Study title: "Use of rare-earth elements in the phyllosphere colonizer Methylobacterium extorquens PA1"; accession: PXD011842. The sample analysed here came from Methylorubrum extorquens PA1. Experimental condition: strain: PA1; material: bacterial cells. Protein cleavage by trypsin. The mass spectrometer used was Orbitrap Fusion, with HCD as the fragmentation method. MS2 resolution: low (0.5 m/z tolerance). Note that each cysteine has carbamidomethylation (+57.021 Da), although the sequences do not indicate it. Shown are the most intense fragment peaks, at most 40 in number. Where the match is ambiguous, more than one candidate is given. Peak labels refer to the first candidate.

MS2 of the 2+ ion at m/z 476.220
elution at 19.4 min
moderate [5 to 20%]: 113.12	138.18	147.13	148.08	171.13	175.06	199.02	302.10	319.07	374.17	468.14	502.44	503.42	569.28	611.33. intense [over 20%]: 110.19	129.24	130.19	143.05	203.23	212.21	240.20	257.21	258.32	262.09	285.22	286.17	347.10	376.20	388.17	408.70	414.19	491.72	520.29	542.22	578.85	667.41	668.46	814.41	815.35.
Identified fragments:
- y5, 667.41
- y6, 814.41
- b2, 285.22
- a2, 257.21
- y6 13C, 815.35
- y2, 262.09
- y4, 520.29
- b3-18, 414.19
- y5 13C, 668.46
- y1, 175.06
- y3-17, 374.17
Top candidate: HFFEESR
Est. probability: 0.99
Modified residues: none; Molecular formula: C43H58N12O13; Theoretical neutral mass: 950.4246 Da; Matched intensity: 43%; Neutral mass: 950.425 Da